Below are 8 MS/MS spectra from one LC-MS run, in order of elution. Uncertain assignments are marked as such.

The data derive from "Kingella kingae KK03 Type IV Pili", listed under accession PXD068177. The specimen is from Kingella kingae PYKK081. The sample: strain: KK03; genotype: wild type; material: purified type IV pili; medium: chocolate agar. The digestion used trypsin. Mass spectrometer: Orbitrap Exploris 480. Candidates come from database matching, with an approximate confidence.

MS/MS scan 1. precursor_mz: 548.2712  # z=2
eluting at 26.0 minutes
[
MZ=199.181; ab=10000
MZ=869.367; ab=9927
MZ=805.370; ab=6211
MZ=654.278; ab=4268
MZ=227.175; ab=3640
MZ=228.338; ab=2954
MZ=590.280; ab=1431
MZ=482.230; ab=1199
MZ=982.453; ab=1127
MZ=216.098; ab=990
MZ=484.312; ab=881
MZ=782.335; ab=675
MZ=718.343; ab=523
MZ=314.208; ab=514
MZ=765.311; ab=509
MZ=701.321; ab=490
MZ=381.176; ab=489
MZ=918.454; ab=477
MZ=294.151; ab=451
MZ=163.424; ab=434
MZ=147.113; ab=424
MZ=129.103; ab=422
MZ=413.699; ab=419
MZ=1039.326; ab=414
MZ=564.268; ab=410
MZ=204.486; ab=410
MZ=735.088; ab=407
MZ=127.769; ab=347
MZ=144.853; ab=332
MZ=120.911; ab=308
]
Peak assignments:
| m/z | ion |
|---|---|
| 199.181 | a2 |
| 869.367 | y8 |
| 805.370 | y8-CH4SO |
| 654.278 | y6 |
| 227.175 | b2 |
| 590.280 | y6-CH4SO |
| 482.230 | y4 |
| 982.453 | y9 |
| 216.098 | internal SQ |
| 782.335 | y7 |
| 718.343 | y7-CH4SO |
| 314.208 | b3 |
| 765.311 | y7-NH3 |
| 381.176 | y3 |
| 918.454 | y9-CH4SO |
| 294.151 | y2 |
| 147.113 | y1 |
| 129.103 | y1-H2O |
Matches:
1. LLSQGDTSM[Oxidation]K (high)
Mods: oxidation on M9
Bonds covered: 8 of 9
From protein: Tat pathway signal sequence domain protein (NCTC10529_00904, A0AAX2J4K2)

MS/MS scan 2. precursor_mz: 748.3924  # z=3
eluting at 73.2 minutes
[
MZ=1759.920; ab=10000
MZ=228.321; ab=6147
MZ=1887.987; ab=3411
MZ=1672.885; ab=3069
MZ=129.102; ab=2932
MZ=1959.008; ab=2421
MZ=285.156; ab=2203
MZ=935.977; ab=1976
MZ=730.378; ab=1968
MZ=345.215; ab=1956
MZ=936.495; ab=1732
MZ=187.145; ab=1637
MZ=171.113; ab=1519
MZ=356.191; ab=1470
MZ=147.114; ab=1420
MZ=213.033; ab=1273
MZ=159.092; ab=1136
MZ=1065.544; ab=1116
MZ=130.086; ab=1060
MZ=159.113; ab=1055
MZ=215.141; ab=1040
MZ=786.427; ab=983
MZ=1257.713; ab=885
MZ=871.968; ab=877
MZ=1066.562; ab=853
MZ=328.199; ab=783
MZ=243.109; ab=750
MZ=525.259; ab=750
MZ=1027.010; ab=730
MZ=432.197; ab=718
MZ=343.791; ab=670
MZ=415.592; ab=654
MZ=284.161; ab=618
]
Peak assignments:
| m/z | ion |
|---|---|
| 1759.920 | y15 |
| 1887.987 | y16 |
| 1672.885 | y14 |
| 129.102 | y1-H2O |
| 1959.008 | y17 |
| 285.156 | b3 |
| 935.977 | y16-NH3 2+ |
| 187.145 | internal TL-CO |
| 171.113 | b2 |
| 356.191 | b4 |
| 147.114 | y1 |
| 1065.544 | y19 2+ |
| 130.086 | y1-NH3 |
| 215.141 | internal TL |
| 786.427 | y13 2+ |
| 328.199 | a4 |
| 243.109 | internal QN |
Matches:
1. LGNAQSTLQNLEDRTVEQVK (fairly high)
Mods: none
Bonds covered: 8 of 19
From protein: Bacterial protein of uncharacterized function (DUF883) (NCTC10529_00029, A0AAX2J273)

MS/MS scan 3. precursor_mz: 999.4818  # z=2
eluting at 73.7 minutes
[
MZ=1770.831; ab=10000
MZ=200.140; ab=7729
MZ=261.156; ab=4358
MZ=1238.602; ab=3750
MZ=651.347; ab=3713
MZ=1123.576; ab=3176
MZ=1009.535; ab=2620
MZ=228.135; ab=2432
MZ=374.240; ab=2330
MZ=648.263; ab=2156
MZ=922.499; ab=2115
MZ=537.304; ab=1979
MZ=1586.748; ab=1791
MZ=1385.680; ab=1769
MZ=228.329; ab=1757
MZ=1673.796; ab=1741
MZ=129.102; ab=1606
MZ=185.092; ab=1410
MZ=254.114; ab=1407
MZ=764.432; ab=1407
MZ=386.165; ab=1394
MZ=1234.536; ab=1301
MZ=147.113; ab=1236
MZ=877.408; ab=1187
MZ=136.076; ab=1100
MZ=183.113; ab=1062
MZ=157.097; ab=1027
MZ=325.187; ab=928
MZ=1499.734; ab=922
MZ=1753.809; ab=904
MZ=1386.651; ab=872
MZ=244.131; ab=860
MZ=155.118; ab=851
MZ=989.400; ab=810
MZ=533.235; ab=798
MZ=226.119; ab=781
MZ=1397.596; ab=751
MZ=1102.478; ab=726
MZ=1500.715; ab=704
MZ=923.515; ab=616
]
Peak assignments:
| m/z | ion |
|---|---|
| 1770.831 | y16 |
| 200.140 | a2 |
| 261.156 | y2 |
| 1238.602 | y11 |
| 651.347 | y5 |
| 1123.576 | y10 |
| 1009.535 | y9 |
| 228.135 | b2 |
| 374.240 | y3 |
| 648.263 | internal PSSNFD |
| 922.499 | y8 |
| 537.304 | y4 |
| 1586.748 | y14 |
| 1385.680 | y12 |
| 129.102 | y1-H2O |
| 185.092 | internal PS |
| 764.432 | y6 |
| 386.165 | internal PSSN |
| 1234.536 | b12 |
| 147.113 | y1 |
| 877.408 | y16-NH3 2+ |
| 136.076 | Y immonium |
| 157.097 | internal PS-CO |
| 325.187 | b3 |
| 1753.809 | y16-NH3 |
| 244.131 | y2-NH3 |
| 533.235 | internal PSSNF |
Matches:
1. NLPSSNFDNSGTINYLNK (high)
Mods: none
Bonds covered: 14 of 17

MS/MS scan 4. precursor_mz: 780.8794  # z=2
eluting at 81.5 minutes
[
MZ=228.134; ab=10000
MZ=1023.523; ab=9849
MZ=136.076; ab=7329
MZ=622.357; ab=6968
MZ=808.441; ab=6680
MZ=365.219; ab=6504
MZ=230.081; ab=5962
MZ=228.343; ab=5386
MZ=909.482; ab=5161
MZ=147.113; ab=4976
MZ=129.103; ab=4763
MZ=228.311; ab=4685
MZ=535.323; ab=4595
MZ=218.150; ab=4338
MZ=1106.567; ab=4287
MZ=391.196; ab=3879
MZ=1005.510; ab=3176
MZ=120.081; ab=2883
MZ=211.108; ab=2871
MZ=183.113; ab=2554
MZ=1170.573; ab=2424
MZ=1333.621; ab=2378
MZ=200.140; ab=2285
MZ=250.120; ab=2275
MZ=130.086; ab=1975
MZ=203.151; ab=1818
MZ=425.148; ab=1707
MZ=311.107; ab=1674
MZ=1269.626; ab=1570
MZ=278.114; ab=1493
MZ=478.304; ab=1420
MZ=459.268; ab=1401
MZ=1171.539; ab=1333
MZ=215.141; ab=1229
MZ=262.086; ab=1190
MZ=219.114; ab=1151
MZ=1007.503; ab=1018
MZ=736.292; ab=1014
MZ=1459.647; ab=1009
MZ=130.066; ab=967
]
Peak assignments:
| m/z | ion |
|---|---|
| 228.134 | b2 |
| 1023.523 | y9 |
| 136.076 | Y immonium |
| 622.357 | y6 |
| 808.441 | y7 |
| 365.219 | y3 |
| 909.482 | y8 |
| 147.113 | y1 |
| 129.103 | y1-H2O |
| 535.323 | y5 |
| 218.150 | y2 |
| 1106.567 | y10-CH4SO |
| 391.196 | b3 |
| 1005.510 | y9-H2O |
| 120.081 | F immonium |
| 211.108 | b2-NH3 |
| 1170.573 | y10 |
| 1333.621 | y11 |
| 200.140 | a2 |
| 250.120 | internal NY-CO |
| 130.086 | y1-NH3 |
| 425.148 | internal NYM[Oxidation] |
| 311.107 | internal YM[Oxidation] |
| 1269.626 | y11-CH4SO |
| 278.114 | internal NY |
| 478.304 | y4 |
| 262.086 | internal M[Oxidation]N |
| 219.114 | internal FA |
| 736.292 | b6-NH3 |
Matches:
1. INYM[Oxidation]NTWSGIFAK (high)
Mods: oxidation on M4
Bonds covered: 11 of 12
From protein: PilC1 (pilC1, B6SE66)

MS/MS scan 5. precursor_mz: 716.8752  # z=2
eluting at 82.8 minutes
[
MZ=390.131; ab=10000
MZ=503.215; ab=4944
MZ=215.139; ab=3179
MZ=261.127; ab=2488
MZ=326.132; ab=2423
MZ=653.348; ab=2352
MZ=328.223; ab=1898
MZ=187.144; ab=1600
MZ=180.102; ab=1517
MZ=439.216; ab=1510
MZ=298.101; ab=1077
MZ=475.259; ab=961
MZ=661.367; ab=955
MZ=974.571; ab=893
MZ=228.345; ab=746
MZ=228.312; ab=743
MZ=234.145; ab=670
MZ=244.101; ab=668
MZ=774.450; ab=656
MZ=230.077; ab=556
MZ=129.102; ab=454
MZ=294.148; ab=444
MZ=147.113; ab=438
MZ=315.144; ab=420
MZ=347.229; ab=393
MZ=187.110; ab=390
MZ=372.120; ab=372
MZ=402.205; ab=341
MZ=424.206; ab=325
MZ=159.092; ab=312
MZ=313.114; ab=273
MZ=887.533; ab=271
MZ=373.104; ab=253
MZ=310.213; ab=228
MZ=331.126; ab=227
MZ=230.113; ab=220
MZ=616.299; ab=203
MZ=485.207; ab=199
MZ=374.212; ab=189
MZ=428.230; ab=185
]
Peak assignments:
| m/z | ion |
|---|---|
| 661.367 | y5 |
| 974.571 | y8 |
| 234.145 | y2 |
| 774.450 | y6 |
| 230.077 | b2 |
| 129.102 | y1-H2O |
| 147.113 | y1 |
| 347.229 | y3 |
| 159.092 | W immonium |
| 313.114 | b3-H2O |
| 887.533 | y7 |
| 331.126 | b3 |
Matches:
1. DNTQSLIWQISK (fairly high)
Mods: none
Bonds covered: 9 of 11
From protein: TraB family (NCTC10529_00785, A0AAX2J2S2)

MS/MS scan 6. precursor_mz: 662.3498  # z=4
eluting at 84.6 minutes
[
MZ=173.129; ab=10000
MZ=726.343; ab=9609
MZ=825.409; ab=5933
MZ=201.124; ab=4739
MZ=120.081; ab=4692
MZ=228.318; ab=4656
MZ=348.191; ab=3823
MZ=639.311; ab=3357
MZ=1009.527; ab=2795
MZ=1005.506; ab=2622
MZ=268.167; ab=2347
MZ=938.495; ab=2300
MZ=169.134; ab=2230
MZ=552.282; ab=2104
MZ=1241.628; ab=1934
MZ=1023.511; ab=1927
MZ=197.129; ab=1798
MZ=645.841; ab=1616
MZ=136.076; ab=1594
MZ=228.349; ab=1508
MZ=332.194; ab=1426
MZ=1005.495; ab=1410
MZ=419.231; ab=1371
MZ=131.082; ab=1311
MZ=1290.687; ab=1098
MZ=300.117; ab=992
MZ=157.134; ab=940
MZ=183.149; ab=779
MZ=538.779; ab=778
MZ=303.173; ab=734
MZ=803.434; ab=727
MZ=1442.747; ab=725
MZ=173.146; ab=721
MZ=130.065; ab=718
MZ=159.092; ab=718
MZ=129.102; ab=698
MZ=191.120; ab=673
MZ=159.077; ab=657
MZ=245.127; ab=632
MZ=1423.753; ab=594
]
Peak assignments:
| m/z | ion |
|---|---|
| 173.129 | a2 |
| 726.343 | y7 |
| 825.409 | y8 |
| 201.124 | b2 |
| 120.081 | F immonium |
| 348.191 | b3 |
| 639.311 | y6 |
| 1009.527 | y10 |
| 268.167 | internal PVA |
| 938.495 | y9 |
| 169.134 | internal PV-CO |
| 552.282 | y5 |
| 1241.628 | b25-H2O 2+ |
| 197.129 | internal PV |
| 136.076 | Y immonium |
| 332.194 | y3 |
| 419.231 | b4 |
| 131.082 | internal TG-CO |
| 129.102 | y1-H2O |
| 159.077 | internal TG |
Matches:
1. SLFAPIITHDSTGTPVAIVSSGYNAK (fairly high)
Mods: none
Bonds covered: 10 of 25
From protein: PilC2 (pilC2, B6SE68)

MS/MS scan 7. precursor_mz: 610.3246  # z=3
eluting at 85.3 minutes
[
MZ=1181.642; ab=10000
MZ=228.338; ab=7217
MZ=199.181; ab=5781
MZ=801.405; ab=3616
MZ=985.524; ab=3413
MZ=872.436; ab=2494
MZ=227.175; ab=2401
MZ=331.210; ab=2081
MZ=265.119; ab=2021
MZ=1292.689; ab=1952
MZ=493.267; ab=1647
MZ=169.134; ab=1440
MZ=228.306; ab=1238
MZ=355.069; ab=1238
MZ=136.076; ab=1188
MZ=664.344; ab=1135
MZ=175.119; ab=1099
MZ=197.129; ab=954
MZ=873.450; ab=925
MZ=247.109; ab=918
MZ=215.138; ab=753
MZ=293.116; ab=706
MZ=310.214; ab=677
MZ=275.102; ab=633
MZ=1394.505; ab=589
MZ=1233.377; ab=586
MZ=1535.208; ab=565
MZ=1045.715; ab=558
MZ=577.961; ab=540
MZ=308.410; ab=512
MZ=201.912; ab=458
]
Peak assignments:
| m/z | ion |
|---|---|
| 1181.642 | y11 |
| 199.181 | a2 |
| 801.405 | y7 |
| 985.524 | y9 |
| 872.436 | y8 |
| 227.175 | b2 |
| 331.210 | y3 |
| 265.119 | internal EY-CO |
| 1292.689 | y12-H2O |
| 493.267 | y9 2+ |
| 169.134 | internal PV-CO |
| 136.076 | Y immonium |
| 664.344 | y6 |
| 175.119 | y1 |
| 197.129 | internal PV |
| 293.116 | internal EY |
| 310.214 | internal PVL |
| 275.102 | internal EY-H2O |
Matches:
1. LLEYEPVLAHAFDGVR (high)
Mods: none
Bonds covered: 8 of 15
From protein: UTP--glucose-1-phosphate uridylyltransferase (gtaB, A0AAX2J0N8)

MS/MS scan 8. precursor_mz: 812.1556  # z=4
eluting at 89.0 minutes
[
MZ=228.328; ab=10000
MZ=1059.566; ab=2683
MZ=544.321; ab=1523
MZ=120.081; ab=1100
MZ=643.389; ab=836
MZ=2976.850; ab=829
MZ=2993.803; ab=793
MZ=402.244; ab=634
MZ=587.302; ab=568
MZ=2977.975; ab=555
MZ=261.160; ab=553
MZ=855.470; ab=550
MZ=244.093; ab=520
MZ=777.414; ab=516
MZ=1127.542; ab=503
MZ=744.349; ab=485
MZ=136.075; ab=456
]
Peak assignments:
| m/z | ion |
|---|---|
| 1059.566 | y10 |
| 544.321 | y5 |
| 120.081 | F immonium |
| 643.389 | y6 |
| 402.244 | y3 |
| 587.302 | y11 2+ |
Matches:
1. VSAFEAPAVSNGTPQNFAVANNPTSMVAALNR (low)